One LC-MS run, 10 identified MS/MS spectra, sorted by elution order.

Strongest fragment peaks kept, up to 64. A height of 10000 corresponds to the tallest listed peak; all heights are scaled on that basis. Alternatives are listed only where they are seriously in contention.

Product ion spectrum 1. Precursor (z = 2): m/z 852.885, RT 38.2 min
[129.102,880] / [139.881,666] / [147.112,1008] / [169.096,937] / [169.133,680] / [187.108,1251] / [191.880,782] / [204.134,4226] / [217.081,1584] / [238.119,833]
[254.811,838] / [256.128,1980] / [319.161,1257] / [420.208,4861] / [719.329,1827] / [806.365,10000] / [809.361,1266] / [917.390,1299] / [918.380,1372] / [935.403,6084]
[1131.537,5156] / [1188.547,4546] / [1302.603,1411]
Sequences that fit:
  VSSENGPVESGNQTDGK (firm, 99%)
Monoisotopic mass: 1703.7598 Da; Share of listed intensity explained: 91%; Protein match: Aspartyl aminopeptidase (LOC100781379, I1KC56); Observed mass: 1703.755 Da
Annotation: 129.102 [y1-H2O]; 147.112 [y1]; 169.096 [b2-H2O]; 187.108 [b2]; 204.134 [y2]; 217.081 [int SE]; 256.128 [b3-H2O]; 319.161 [y3]; 420.208 [y4]; 719.329 [y7]; 806.365 [y8]; 917.390 [y9-H2O]; 918.380 [y9-NH3]; 935.403 [y9]; 1131.537 [y11]; 1188.547 [y12]; 1302.603 [y13]

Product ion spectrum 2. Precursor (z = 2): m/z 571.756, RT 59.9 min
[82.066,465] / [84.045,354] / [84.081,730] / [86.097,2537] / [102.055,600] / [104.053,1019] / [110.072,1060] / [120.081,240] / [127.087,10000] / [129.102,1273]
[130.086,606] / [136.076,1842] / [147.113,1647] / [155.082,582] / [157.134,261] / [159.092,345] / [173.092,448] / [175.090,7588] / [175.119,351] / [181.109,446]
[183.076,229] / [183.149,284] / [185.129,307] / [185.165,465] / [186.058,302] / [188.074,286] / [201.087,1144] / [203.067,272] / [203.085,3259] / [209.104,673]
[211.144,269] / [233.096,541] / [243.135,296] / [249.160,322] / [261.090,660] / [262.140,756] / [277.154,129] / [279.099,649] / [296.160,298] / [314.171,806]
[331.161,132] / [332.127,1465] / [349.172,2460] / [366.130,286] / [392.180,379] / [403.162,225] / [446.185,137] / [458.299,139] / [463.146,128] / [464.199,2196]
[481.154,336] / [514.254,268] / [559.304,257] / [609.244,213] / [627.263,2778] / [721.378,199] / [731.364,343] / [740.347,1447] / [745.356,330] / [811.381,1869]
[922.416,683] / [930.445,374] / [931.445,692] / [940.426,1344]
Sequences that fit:
  AMEALYDSDK (firm, 99%)
Monoisotopic mass: 1141.4961 Da; Share of listed intensity explained: 70%; Protein match: NADP-dependent oxidoreductase domain-containing protein (LOC100792657, A0A0R0KKR3); Observed mass: 1141.497 Da
Annotation: 84.045 [E-H2O immonium]; 84.081 [K-NH3 immonium]; 86.097 [L/I immonium]; 102.055 [E immonium]; 104.053 [M immonium]; 129.102 [y1-H2O]; 130.086 [y1-NH3]; 136.076 [Y immonium]; 147.113 [y1]; 157.134 [int AL-CO]; 173.092 [int EA-CO]; 175.090 [a2]; 183.076 [int EA-H2O]; 185.129 [int AL]; 201.087 [int EA]; 203.067 [int DS]; 203.085 [b2]; 233.096 [int ME-CO]; 249.160 [int LY-CO]; 261.090 [int ME]; 262.140 [y2]; 277.154 [int LY]; 279.099 [int YD]; 296.160 [int EAL-H2O]; 314.171 [int EAL]; 331.161 [y3-H2O]; 332.127 [b3]; 349.172 [y3]; 366.130 [int YDS]; 392.180 [int LYD]; 403.162 [b4]; 446.185 [y4-H2O]; 464.199 [y4]; 481.154 [int YDSD]; 627.263 [y5]; 740.347 [y6]; 811.381 [y7]; 922.416 [y8-H2O]; 940.426 [y8]

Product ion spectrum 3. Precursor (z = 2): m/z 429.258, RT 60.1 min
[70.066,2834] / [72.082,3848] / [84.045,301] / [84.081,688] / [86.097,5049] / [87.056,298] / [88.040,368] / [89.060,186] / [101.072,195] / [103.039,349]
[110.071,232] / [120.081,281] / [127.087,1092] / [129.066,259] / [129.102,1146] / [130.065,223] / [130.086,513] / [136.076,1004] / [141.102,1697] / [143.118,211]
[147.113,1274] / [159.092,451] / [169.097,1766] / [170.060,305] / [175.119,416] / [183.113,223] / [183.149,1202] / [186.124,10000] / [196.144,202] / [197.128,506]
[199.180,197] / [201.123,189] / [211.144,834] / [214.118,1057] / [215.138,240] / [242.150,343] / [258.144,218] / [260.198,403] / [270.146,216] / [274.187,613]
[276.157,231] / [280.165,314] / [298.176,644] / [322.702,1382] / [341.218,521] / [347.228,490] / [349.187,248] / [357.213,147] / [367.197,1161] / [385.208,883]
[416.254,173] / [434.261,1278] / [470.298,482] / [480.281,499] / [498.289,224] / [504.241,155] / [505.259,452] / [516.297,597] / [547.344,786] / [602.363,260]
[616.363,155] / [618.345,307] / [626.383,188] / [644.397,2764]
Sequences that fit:
  NVPLSSIK (firm, 99%)
Monoisotopic mass: 856.5018 Da; Share of listed intensity explained: 70%; Observed mass: 856.501 Da
Annotation: 70.066 [P immonium]; 72.082 [V immonium]; 84.081 [K-NH3 immonium]; 86.097 [L/I immonium]; 87.056 [a1]; 129.102 [y1-H2O]; 130.086 [y1-NH3]; 147.113 [y1]; 183.113 [int LS-H2O]; 183.149 [int PL-CO]; 186.124 [a2]; 197.128 [int VP]; 201.123 [int LS]; 211.144 [int PL]; 214.118 [b2]; 260.198 [y2]; 280.165 [int PLS-H2O]; 298.176 [int PLS]; 322.702 [y6^2]; 347.228 [y3]; 385.208 [int PLSS]; 416.254 [y4-H2O]; 434.261 [y4]; 498.289 [int PLSSI]; 547.344 [y5]; 626.383 [y6-H2O]; 644.397 [y6]

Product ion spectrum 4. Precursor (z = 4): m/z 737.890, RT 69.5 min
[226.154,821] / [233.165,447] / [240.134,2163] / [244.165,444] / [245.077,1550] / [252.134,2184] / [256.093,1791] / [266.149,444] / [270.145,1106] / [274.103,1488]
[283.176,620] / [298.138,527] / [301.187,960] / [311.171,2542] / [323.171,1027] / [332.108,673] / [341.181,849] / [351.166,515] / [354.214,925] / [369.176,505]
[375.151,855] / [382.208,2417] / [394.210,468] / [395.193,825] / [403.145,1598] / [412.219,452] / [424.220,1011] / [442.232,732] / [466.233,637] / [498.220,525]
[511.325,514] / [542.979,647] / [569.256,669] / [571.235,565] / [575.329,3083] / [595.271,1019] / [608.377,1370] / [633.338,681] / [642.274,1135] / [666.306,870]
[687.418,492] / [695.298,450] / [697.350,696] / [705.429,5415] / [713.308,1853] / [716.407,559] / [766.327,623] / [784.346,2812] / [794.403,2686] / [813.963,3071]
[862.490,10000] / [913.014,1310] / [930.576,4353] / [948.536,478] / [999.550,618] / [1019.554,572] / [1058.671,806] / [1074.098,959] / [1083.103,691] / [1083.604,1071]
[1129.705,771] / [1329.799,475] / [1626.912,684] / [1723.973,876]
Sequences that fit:
  ASDEPAAAAPATATPPAEAEAKPKPPPIGPK (firm, 99%)
Monoisotopic mass: 2947.5291 Da; Share of listed intensity explained: 84%; Observed mass: 2947.531 Da
Annotation: 226.154 [y2-H2O]; 240.134 [int PAA]; 244.165 [y2]; 245.077 [int DE]; 252.134 [int PAT-H2O]; 256.093 [b3-H2O]; 266.149 [int PPA]; 270.145 [int PAT]; 274.103 [b3]; 283.176 [y3-H2O]; 298.138 [int EPA]; 301.187 [y3]; 311.171 [int PAAA]; 332.108 [int SDE]; 341.181 [int APAT]; 369.176 [int EPAA]; 375.151 [a4]; 382.208 [int PAAAA]; 395.193 [int PPAE]; 403.145 [b4]; 442.232 [int PATAT]; 498.220 [int PAEAE]; 511.325 [y5]; 542.979 [y16^3]; 569.256 [int PAEAEA]; 571.235 [b6]; 575.329 [y17^3]; 595.271 [int PPAEAE]; 608.377 [y6]; 642.274 [b7]; 695.298 [b8-H2O]; 705.429 [y7]; 713.308 [b8]; 784.346 [b9]; 813.963 [y16^2]; 862.490 [y17^2]; 913.014 [y18^2]; 930.576 [y9]; 948.536 [y19^2]; 1058.671 [y10]; 1074.098 [y22-H2O^2]; 1083.103 [y22^2]; 1083.604 [y22^2 M+1]; 1129.705 [y11]; 1329.799 [y13]; 1626.912 [y16]; 1723.973 [y17]

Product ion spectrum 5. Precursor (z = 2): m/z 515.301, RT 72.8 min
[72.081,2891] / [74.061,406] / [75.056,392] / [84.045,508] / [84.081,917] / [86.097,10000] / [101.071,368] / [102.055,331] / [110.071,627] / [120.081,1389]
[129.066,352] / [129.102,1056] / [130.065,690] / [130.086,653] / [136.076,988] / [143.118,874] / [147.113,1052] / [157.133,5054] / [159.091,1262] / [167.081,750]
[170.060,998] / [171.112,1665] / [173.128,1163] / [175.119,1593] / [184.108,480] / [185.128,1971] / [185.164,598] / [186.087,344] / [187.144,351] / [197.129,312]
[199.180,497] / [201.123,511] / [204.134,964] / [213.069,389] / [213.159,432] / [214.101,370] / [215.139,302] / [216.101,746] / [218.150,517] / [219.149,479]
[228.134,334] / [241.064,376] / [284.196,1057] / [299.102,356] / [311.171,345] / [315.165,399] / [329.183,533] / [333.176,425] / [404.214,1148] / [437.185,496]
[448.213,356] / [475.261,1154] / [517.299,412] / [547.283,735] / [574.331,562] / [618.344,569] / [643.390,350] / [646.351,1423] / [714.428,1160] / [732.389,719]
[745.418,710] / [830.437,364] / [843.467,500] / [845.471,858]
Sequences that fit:
  AILNTIAEGK (firm, 99%)
Monoisotopic mass: 1028.5866 Da; Share of listed intensity explained: 47%; Observed mass: 1028.587 Da
Annotation: 74.061 [T immonium]; 84.045 [E-H2O immonium]; 84.081 [K-NH3 immonium]; 86.097 [L/I immonium]; 102.055 [E immonium]; 129.102 [y1-H2O]; 130.086 [y1-NH3]; 147.113 [y1]; 157.133 [a2]; 185.128 [b2]; 204.134 [y2]; 311.171 [int LNT-H2O]; 315.165 [y3-H2O]; 329.183 [int LNT]; 333.176 [y3]; 404.214 [y4]; 517.299 [y5]; 618.344 [y6]; 732.389 [y7]; 845.471 [y8]
Looks chimeric with: VALVVVTGDR, charge 2, m/z 514.81; its peaks: 171.112 [b2]; 175.119 [y1]; 284.196 [b3]; 448.213 [y4]; 547.283 [y5]; 646.351 [y6]; 745.418 [y7]

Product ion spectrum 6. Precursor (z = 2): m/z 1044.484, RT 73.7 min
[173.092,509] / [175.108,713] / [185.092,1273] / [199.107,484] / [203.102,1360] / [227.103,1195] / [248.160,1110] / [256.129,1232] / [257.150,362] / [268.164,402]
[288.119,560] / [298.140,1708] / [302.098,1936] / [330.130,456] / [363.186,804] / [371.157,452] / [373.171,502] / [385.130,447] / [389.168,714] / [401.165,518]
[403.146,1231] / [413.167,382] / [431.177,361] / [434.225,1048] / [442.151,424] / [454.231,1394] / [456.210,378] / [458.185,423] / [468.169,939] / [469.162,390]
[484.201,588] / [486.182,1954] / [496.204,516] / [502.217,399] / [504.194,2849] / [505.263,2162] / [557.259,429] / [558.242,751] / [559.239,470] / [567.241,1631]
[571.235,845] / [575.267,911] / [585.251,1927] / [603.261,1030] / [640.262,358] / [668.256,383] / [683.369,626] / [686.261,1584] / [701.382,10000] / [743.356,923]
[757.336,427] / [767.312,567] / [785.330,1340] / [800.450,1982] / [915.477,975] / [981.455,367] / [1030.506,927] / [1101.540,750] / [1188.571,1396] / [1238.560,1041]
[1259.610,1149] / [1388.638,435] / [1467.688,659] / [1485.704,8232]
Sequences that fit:
  TTADDVPEASADDVPVAADTK (firm, 99%)
Monoisotopic mass: 2086.9542 Da; Share of listed intensity explained: 79%; Protein match: Outer envelope membrane protein 7 (LOC100527604, C6T4V0); Observed mass: 2086.953 Da
Annotation: 173.092 [int TA]; 175.108 [a2]; 185.092 [b2-H2O]; 199.107 [int PE-CO]; 203.102 [b2]; 227.103 [int PE]; 248.160 [y2]; 256.129 [b3-H2O]; 268.164 [int PVA]; 288.119 [int TAD]; 298.140 [int PEA]; 302.098 [int ADD]; 330.130 [int DDV]; 363.186 [y3]; 371.157 [b4-H2O]; 389.168 [b4]; 401.165 [int ADDV]; 403.146 [int TADD]; 434.225 [y4]; 454.231 [int PVAAD]; 456.210 [int PEASA]; 486.182 [b5-H2O]; 504.194 [b5]; 505.263 [y5]; 571.235 [int PEASAD]; 575.267 [a6]; 585.251 [b6-H2O]; 603.261 [b6]; 683.369 [y7-H2O]; 701.382 [y7]; 743.356 [y15^2]; 800.450 [y8]; 915.477 [y9]; 1030.506 [y10]; 1101.540 [y11]; 1188.571 [y12]; 1259.610 [y13]; 1467.688 [y15-H2O]; 1485.704 [y15]

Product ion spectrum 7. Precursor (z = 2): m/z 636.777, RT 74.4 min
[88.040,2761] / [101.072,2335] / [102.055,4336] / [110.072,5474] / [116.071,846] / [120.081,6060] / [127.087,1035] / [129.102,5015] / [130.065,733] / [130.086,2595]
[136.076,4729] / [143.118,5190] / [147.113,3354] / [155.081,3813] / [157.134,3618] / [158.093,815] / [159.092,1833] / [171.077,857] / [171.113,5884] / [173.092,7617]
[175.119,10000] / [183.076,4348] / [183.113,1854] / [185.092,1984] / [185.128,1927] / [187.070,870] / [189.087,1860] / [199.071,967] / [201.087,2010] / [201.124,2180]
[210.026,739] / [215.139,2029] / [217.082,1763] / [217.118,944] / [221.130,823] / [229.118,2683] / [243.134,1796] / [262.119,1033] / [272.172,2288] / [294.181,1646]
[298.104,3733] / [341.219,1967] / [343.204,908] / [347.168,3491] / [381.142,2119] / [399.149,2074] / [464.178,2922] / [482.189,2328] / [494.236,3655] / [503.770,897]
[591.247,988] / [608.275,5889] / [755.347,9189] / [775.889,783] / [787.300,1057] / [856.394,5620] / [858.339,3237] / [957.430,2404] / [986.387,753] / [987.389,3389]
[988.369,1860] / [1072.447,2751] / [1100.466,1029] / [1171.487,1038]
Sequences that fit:
  EADTTFNFGDR (firm, 99%)
Monoisotopic mass: 1271.5418 Da; Share of listed intensity explained: 45%; Observed mass: 1271.539 Da
Annotation: 88.040 [D immonium]; 102.055 [a1]; 120.081 [F immonium]; 158.093 [y1-NH3]; 173.092 [a2]; 175.119 [y1]; 183.076 [b2-H2O]; 187.070 [int AD]; 189.087 [int DT-CO]; 199.071 [int DT-H2O]; 201.087 [b2]; 217.082 [int DT]; 262.119 [int FN]; 298.104 [b3-H2O]; 347.168 [y3]; 399.149 [b4-H2O]; 494.236 [y4]; 591.247 [y5-NH3]; 608.275 [y5]; 755.347 [y6]; 856.394 [y7]

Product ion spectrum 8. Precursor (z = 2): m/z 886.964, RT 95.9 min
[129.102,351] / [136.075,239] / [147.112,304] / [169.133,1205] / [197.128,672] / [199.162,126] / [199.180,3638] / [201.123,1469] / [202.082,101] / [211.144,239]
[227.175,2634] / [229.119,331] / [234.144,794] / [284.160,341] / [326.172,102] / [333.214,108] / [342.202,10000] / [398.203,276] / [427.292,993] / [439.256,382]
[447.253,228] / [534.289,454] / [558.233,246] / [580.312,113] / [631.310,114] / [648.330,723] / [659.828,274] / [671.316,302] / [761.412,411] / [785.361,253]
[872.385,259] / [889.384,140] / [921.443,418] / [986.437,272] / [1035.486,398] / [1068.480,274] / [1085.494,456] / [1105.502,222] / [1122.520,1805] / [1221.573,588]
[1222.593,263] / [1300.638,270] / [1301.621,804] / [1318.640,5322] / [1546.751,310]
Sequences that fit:
  LIDIPVSNC[+57.0215]LNSNVSK (firm, 99%)
Monoisotopic mass: 1771.9138 Da; Share of listed intensity explained: 90%; Observed mass: 1771.913 Da
Annotation: 129.102 [y1-H2O]; 147.112 [y1]; 169.133 [int PV-CO]; 197.128 [int PV]; 199.180 [a2]; 201.123 [int ID-CO]; 202.082 [int SN]; 211.144 [int IP]; 227.175 [b2]; 229.119 [int ID]; 234.144 [y2]; 284.160 [int PVS]; 326.172 [int DIP]; 333.214 [y3]; 342.202 [b3]; 398.203 [int PVSN]; 439.256 [int IDIP]; 447.253 [y4]; 534.289 [y5]; 558.233 [int PVSNC[+57.0215]]; 648.330 [y6]; 659.828 [y12^2]; 671.316 [int PVSNC[+57.0215]L]; 761.412 [y7]; 921.443 [y8]; 1035.486 [y9]; 1105.502 [y10-NH3]; 1122.520 [y10]; 1300.638 [y12-H2O]; 1301.621 [y12-NH3]; 1318.640 [y12]; 1546.751 [y14]

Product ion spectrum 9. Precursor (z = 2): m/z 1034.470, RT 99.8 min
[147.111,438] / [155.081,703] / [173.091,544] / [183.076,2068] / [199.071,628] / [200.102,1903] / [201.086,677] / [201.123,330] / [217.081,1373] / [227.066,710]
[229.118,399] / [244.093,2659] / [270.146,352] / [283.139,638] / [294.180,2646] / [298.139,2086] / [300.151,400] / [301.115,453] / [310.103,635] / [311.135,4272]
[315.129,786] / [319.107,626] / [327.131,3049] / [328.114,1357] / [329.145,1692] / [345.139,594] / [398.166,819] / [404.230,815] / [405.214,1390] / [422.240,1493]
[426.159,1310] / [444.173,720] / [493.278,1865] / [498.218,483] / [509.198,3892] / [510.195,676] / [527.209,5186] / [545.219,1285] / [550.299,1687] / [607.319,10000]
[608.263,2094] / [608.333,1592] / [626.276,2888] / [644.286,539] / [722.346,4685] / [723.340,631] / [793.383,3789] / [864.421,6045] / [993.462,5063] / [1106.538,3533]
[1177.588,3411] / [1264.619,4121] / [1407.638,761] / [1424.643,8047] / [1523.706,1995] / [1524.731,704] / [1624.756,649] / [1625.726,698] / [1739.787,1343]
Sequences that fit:
  EAQDTVC[+57.0215]SALEAADGGAQFK (firm, 99%)
Monoisotopic mass: 2066.9215 Da; Share of listed intensity explained: 84%; Protein match: Oxygen-dependent coproporphyrinogen-III oxidase, chloroplastic (CPX, P35055); Observed mass: 2066.925 Da
Annotation: 147.111 [y1]; 173.091 [a2]; 183.076 [b2-H2O]; 199.071 [int DT-H2O]; 200.102 [int AQ]; 201.086 [b2]; 201.123 [int TV]; 217.081 [int DT]; 244.093 [int QD]; 294.180 [y2]; 301.115 [int ADGG]; 311.135 [b3-H2O]; 315.129 [int AQD]; 319.107 [int C[+57.0215]SA]; 327.131 [int QDT-H2O]; 329.145 [b3]; 345.139 [int QDT]; 404.230 [y3-H2O]; 405.214 [y3-NH3]; 422.240 [y3]; 426.159 [b4-H2O]; 444.173 [b4]; 493.278 [y4]; 527.209 [b5-H2O]; 545.219 [b5]; 550.299 [y5]; 607.319 [y6]; 626.276 [b6-H2O]; 644.286 [b6]; 722.346 [y7]; 793.383 [y8]; 864.421 [y9]; 993.462 [y10]; 1106.538 [y11]; 1177.588 [y12]; 1264.619 [y13]; 1407.638 [y14-NH3]; 1424.643 [y14]; 1523.706 [y15]; 1624.756 [y16]; 1739.787 [y17]

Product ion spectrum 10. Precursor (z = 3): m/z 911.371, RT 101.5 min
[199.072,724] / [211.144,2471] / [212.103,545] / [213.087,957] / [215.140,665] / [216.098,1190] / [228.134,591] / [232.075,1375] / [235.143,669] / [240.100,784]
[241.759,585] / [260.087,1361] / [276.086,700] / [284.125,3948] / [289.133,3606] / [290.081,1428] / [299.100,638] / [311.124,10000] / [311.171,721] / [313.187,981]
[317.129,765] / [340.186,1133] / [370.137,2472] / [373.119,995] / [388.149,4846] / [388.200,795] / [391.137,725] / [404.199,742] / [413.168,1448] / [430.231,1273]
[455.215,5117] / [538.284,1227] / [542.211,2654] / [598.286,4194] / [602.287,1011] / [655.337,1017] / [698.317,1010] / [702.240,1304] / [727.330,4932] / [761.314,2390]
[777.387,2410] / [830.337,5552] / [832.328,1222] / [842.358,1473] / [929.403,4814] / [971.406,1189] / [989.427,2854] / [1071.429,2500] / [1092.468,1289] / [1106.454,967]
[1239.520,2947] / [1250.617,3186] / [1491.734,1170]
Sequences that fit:
  AGSGDPLEDFC[+57.0215]ETNPADEEC[+57.0215]KVYE (good, 90%)
Monoisotopic mass: 2731.0902 Da; Share of listed intensity explained: 56%; Protein match: Glyceraldehyde-3-phosphate dehydrogenase (LOC100806482, C6T9R8); Observed mass: 2731.091 Da
Annotation: 216.098 [b3]; 260.087 [int SGD]; 284.125 [int PAD]; 311.124 [y2]; 340.186 [int PLE]; 370.137 [b5-H2O]; 388.149 [b5]; 388.200 [int C[+57.0215]KV]; 413.168 [int PADE]; 455.215 [int DPLE]; 538.284 [y4]; 542.211 [int PADEE]; 598.286 [b7]; 698.317 [y5]; 702.240 [int PADEEC[+57.0215]]; 727.330 [b8]; 842.358 [b9]; 971.406 [b10-H2O]; 989.427 [b10]; 1071.429 [y8]; 1239.520 [y10]

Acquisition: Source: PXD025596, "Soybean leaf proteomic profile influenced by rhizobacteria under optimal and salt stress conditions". The analysed material came from Glycine max. Sample details: material: leaf; setting: growth chamber, vermiculite; time: 28 days after planting. The digestion used trypsin. Acquisition instrument: Q Exactive HF.